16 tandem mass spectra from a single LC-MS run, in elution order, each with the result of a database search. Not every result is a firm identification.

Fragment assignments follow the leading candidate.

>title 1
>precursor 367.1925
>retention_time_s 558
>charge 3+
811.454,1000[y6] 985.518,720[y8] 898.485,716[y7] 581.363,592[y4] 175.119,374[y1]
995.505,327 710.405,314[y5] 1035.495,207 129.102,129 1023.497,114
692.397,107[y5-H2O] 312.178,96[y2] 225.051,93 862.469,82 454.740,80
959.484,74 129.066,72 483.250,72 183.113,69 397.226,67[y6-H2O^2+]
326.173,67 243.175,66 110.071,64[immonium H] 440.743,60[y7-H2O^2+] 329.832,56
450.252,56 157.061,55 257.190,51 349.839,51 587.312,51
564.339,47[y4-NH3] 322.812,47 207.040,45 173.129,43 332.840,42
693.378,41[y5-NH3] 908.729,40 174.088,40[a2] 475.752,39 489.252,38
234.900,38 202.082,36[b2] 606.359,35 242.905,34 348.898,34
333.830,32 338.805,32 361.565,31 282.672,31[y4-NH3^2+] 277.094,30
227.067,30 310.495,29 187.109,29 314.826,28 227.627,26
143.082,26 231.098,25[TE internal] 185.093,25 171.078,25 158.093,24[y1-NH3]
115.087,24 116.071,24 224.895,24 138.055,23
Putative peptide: NSSTEIRHR (confidence 0.99)
Calculated mass: 1098.5530 Da
Explained intensity: 62%
Source protein: LIM domain and actin-binding protein 1 (LIMA1, Q9UHB6)
Measured neutral mass: 1098.556 Da

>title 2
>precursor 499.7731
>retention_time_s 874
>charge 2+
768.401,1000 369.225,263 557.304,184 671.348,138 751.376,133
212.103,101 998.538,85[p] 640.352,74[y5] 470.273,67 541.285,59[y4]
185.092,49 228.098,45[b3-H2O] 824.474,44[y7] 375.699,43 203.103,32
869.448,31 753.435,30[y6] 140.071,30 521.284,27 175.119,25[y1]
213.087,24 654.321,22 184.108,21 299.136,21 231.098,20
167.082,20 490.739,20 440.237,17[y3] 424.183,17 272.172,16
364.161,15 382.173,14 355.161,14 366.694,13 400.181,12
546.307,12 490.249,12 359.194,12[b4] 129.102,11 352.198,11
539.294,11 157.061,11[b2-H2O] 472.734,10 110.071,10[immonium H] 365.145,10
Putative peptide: SSALVTHQR (confidence 0.85)
Calculated mass: 997.5305 Da
Explained intensity: 14%
Source protein: Transcriptional repressor RHIT (ZNF205, O95201)
Measured neutral mass: 997.532 Da

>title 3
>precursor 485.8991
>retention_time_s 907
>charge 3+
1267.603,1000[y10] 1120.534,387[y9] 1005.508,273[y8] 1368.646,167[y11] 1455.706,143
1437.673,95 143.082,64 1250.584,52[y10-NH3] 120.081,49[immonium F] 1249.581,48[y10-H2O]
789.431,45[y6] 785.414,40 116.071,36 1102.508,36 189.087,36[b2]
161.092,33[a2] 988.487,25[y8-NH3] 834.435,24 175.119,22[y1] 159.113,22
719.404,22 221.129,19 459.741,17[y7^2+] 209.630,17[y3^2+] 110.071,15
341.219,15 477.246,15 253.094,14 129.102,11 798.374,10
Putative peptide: STFDSEKNESRR (confidence 0.99)
Calculated mass: 1454.6750 Da
Explained intensity: 79%
Source protein: LIM domain and actin-binding protein 1 (LIMA1, Q9UHB6)
Measured neutral mass: 1454.675 Da

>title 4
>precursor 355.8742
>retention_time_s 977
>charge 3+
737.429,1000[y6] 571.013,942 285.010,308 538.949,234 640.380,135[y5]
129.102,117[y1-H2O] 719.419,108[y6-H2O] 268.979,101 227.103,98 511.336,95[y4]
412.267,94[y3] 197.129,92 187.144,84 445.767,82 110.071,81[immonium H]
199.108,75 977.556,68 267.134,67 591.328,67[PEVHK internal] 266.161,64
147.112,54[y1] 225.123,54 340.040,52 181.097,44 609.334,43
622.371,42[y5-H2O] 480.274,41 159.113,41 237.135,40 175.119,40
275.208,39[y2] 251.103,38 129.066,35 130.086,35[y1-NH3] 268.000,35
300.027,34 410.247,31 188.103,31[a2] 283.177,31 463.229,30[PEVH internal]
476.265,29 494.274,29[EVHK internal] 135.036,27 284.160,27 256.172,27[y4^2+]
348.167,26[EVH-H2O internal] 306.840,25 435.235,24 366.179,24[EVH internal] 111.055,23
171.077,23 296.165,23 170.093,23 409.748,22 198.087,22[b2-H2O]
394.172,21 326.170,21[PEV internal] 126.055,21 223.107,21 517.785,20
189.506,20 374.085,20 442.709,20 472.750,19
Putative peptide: NTIPEVHKK (confidence 0.99)
Calculated mass: 1064.5978 Da
Explained intensity: 40%
Source protein: Antizyme inhibitor 1 (AZIN1, O14977)
Measured neutral mass: 1064.601 Da

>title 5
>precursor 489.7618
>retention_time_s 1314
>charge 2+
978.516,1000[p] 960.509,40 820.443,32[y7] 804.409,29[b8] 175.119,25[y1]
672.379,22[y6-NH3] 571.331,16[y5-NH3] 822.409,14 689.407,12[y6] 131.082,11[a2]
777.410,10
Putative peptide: SAMTSGIRR (confidence 0.90)
Calculated mass: 977.5076 Da
Explained intensity: 95%
Measured neutral mass: 977.509 Da

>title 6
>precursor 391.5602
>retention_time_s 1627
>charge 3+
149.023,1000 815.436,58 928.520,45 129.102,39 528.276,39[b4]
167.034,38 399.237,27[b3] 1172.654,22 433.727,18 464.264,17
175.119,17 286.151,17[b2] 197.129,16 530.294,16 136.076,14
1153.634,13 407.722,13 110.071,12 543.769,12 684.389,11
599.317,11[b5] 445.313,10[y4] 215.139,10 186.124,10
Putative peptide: RELEAEGKKL (confidence 0.90)
Calculated mass: 1171.6561 Da
Explained intensity: 7%
Source protein: Macoilin (MACO1, Q8N5G2)
Measured neutral mass: 1171.659 Da

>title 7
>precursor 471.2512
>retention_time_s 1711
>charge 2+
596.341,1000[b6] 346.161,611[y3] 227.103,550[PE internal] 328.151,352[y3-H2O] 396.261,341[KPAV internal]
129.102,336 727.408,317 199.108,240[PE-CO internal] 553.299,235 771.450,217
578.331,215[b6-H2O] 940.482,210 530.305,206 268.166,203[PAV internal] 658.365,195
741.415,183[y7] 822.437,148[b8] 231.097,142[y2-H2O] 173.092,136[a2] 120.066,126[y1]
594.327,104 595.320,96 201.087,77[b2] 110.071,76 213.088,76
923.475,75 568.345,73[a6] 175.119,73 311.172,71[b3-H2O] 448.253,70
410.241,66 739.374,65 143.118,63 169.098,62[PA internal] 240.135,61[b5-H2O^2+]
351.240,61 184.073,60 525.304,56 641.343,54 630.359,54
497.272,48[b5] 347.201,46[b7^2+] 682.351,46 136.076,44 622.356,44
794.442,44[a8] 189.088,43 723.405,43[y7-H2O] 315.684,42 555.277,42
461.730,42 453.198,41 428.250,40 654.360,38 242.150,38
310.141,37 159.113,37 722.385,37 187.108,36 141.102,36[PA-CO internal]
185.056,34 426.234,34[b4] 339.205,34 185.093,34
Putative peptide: AEKPAVPET (confidence 0.99)
Calculated mass: 940.4866 Da
Explained intensity: 58%
Source protein: DNA methyltransferase 1-associated protein 1 (DMAP1, Q9NPF5)
Measured neutral mass: 940.488 Da

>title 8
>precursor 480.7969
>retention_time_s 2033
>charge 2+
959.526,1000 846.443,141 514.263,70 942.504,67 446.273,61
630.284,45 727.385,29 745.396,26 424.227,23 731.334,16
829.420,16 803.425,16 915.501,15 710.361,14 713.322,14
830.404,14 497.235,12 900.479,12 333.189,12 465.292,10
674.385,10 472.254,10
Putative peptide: SSASLVLKR (confidence 0.60)
Measured neutral mass: 959.579 Da

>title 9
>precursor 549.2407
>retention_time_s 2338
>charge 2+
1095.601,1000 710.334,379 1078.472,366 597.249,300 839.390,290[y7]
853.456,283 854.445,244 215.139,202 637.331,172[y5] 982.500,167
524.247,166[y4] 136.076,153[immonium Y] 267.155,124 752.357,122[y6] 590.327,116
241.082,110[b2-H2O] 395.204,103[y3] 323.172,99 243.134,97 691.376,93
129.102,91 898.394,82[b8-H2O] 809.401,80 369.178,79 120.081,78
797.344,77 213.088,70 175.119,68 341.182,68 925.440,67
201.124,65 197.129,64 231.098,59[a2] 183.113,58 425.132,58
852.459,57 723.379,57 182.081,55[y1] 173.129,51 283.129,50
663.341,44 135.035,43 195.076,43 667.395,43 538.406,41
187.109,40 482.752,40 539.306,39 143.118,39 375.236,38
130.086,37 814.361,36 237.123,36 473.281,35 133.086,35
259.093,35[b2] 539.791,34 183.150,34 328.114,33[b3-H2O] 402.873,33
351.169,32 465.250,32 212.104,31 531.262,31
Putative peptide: EESDLERGY (confidence 0.99)
Calculated mass: 1096.4673 Da
Explained intensity: 20%
Source protein: Sorting nexin-24 (SNX24, Q9Y343)
Measured neutral mass: 1096.467 Da

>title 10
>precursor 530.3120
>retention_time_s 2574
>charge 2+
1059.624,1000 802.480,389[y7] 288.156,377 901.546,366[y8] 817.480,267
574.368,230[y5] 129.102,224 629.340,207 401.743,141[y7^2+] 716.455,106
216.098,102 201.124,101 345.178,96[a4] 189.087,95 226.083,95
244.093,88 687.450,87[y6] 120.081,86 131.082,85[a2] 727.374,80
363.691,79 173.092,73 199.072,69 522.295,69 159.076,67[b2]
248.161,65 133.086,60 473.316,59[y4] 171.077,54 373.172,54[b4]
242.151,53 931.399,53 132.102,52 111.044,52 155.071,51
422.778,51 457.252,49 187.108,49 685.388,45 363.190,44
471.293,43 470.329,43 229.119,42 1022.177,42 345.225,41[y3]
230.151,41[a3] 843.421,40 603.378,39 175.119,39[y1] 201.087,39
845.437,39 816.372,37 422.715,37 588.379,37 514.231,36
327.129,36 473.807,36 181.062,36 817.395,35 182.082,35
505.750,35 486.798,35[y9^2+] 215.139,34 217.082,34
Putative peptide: SAVDITKVAR (confidence 0.99)
Calculated mass: 1058.6084 Da
Explained intensity: 28%
Source protein: Gephyrin (GPHN, Q9NQX3)
Measured neutral mass: 1058.609 Da

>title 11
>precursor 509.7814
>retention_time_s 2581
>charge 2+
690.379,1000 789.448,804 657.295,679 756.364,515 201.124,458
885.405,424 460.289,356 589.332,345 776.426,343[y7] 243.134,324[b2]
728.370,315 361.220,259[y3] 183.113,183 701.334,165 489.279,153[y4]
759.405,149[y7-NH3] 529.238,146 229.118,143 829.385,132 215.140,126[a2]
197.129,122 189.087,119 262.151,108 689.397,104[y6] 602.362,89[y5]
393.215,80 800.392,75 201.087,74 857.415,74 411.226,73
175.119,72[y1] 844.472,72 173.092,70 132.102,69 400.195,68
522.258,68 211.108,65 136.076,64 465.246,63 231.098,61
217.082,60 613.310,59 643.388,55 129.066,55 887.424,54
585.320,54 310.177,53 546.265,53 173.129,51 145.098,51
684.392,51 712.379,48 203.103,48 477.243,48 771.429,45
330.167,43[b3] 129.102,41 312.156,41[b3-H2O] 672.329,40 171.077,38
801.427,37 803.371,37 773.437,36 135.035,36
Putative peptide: EISSLQSVR (confidence 0.99)
Calculated mass: 1017.5455 Da
Explained intensity: 17%
Source protein: Golgin subfamily A member 3 (GOLGA3, Q08378)
Measured neutral mass: 1017.548 Da

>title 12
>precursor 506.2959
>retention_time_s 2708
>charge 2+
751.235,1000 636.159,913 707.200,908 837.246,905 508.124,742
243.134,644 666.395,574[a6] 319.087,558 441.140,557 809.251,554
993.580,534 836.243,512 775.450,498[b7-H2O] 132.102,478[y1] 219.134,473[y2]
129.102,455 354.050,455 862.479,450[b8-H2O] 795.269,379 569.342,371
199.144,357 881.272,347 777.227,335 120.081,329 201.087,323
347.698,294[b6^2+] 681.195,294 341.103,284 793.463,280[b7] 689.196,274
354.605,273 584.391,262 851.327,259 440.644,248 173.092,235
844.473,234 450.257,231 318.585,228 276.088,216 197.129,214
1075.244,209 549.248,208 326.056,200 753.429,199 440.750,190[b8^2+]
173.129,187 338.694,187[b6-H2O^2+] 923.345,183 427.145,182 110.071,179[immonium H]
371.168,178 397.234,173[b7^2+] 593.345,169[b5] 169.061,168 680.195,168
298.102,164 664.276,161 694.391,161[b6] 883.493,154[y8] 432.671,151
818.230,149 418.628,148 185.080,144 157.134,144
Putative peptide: KEVVHTVSL (confidence 0.90); or KDHLLSVSL (confidence 0.10)
Calculated mass: 1010.5760 Da
Explained intensity: 20%
Source protein: RuvB-like 2 (RUVBL2, Q9Y230)
Measured neutral mass: 1010.577 Da

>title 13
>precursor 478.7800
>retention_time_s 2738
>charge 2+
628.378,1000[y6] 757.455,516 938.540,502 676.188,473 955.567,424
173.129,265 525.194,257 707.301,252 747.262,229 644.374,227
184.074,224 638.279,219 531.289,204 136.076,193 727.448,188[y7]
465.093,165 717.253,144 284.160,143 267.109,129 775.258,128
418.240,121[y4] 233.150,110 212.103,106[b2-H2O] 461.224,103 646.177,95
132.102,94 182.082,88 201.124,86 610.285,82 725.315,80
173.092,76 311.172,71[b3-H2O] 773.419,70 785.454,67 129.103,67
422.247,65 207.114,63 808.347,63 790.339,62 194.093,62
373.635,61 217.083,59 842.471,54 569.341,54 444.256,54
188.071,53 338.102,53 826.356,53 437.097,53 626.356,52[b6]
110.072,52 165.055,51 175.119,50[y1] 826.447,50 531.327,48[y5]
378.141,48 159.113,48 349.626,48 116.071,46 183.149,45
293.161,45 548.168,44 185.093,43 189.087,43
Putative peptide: QTVPLSVGR (confidence 0.99)
Calculated mass: 955.5451 Da
Explained intensity: 19%
Source protein: Methenyltetrahydrofolate synthase domain-containing protein (MTHFSD, Q2M296)
Measured neutral mass: 955.545 Da

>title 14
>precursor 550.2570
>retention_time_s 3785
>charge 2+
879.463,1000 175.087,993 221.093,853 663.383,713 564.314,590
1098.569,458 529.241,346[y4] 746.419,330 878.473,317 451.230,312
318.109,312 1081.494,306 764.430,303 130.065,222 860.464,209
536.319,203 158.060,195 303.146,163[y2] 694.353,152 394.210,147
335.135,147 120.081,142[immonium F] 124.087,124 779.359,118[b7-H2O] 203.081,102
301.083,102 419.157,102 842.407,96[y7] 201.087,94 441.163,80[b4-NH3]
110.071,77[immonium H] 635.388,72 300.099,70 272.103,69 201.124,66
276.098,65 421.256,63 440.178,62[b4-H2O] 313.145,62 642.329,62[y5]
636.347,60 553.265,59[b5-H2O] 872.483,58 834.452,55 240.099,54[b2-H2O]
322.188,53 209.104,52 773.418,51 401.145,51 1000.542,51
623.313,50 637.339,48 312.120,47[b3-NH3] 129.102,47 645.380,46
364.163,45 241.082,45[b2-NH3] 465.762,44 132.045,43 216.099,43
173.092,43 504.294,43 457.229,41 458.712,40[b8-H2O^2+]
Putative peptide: QEAEIPEHF (confidence 0.90)
Calculated mass: 1098.4982 Da
Explained intensity: 13%
Source protein: Echinoderm microtubule-associated protein-like 3 (EML3, Q32P44)
Measured neutral mass: 1098.499 Da

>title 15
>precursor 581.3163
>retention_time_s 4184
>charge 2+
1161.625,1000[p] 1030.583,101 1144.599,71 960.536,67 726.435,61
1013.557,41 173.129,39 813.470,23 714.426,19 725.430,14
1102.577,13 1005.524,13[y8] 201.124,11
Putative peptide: REMLIRVNM (confidence 0.60)
Measured neutral mass: 1160.618 Da

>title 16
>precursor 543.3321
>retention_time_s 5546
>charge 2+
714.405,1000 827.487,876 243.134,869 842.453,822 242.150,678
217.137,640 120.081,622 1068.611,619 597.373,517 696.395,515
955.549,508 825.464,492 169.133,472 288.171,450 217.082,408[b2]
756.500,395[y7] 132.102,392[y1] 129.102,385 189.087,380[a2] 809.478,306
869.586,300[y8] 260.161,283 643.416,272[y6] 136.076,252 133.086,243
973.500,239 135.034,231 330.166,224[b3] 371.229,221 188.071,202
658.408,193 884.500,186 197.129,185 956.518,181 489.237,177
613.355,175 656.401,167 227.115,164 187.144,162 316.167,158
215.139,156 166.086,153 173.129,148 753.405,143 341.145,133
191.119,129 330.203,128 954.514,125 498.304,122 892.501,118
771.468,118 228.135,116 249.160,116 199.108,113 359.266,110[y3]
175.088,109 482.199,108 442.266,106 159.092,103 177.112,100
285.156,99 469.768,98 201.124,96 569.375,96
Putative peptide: SEILNGIKVL (confidence 0.90)
Calculated mass: 1084.6492 Da
Explained intensity: 13%
Source protein: ATP-binding cassette sub-family C member 3 (ABCC3, O15438)
Measured neutral mass: 1084.650 Da

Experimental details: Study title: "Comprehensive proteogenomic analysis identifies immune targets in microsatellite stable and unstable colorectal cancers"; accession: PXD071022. The sample derives from Homo sapiens. Conditions of this sample: material: primary tumor tissue (colon); clinical group: colorectal adenocarcinoma; extract: HLA class I peptides (W6/32 immunoprecipitation). The samples were not digested with a protease. The data come from Orbitrap Ascend.